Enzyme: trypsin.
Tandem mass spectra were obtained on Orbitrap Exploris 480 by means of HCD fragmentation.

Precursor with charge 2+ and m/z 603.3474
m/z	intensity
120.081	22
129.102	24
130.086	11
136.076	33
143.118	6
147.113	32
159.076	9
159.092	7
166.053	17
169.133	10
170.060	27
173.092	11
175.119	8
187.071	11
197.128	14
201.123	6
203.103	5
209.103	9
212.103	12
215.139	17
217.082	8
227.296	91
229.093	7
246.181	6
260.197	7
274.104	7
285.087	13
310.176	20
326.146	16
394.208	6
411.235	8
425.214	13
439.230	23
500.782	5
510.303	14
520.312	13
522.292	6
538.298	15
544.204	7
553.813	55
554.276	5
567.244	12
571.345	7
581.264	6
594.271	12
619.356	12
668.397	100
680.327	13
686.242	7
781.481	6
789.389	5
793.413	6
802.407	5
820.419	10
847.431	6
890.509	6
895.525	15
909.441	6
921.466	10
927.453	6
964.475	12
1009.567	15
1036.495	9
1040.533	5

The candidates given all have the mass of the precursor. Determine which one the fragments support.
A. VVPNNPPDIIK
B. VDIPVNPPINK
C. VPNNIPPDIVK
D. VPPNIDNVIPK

It's C: VPNNIPPDIVK.

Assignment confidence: 0.99
Explained peaks: {"y6+": 668.40, "y10++": 553.81, "y1+": 147.11, "y1-H2O+": 129.10, "int. PNNI": 439.23, "int. PNN": 326.15, "y9+": 1009.57, "b5+": 538.30, "y8+": 895.53, "b2+": 197.13, "a5+": 510.30, "b4+": 425.21, "y1-NH3+": 130.09, "a2+": 169.13, "y5+": 571.35, "y2+": 246.18, "int. PPDIV": 522.29, "b8+": 847.43, "y7+": 781.48}